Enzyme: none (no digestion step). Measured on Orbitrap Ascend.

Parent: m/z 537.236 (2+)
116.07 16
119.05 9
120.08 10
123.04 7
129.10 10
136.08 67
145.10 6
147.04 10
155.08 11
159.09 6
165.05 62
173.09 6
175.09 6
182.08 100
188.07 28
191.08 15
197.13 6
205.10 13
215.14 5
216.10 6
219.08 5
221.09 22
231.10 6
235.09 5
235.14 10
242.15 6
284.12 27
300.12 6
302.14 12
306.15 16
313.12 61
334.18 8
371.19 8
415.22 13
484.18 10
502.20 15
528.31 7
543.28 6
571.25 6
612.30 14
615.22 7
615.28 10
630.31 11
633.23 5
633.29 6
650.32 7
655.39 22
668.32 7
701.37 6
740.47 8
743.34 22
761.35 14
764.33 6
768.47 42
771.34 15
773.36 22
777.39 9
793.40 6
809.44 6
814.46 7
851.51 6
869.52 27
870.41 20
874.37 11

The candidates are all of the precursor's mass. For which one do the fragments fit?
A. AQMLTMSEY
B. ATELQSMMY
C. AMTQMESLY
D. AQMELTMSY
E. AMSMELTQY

Option B, ATELQSMMY.

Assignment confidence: very strong
Fragment matches:
136.08: Y immonium
145.10: a2+
155.08: b2-H2O+
173.09: b2+
182.08: y1+
284.12: b3-H2O+
302.14: b3+
313.12: y2+
371.19: internal ELQ
415.22: b4+
543.28: b5+
612.30: b6-H2O+
630.31: b6+
743.34: b7-H2O+
761.35: b7+
874.37: b8-H2O+